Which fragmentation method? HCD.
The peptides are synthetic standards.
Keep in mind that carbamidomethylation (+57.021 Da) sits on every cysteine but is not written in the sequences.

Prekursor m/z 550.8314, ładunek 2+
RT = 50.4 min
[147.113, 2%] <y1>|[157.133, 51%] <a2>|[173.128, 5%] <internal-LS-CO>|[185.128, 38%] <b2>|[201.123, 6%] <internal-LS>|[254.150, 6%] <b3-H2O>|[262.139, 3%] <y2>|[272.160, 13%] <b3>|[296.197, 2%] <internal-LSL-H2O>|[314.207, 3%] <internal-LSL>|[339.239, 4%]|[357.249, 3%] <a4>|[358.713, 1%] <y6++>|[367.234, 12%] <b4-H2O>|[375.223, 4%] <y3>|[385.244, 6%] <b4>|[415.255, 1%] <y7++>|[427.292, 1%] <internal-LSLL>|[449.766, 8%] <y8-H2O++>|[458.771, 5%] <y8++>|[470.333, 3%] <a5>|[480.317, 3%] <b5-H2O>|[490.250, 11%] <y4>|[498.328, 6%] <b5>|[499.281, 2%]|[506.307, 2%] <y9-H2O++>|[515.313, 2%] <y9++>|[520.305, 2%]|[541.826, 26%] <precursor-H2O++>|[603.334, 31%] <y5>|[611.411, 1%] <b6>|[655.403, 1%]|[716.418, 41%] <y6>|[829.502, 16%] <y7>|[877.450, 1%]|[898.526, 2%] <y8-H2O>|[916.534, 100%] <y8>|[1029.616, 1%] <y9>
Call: ALSLLLDIDK, 99%
Modified residues: none; Formula: C50H89N11O16; Observed mass: 1099.648 Da; Residues the ladder does not order: none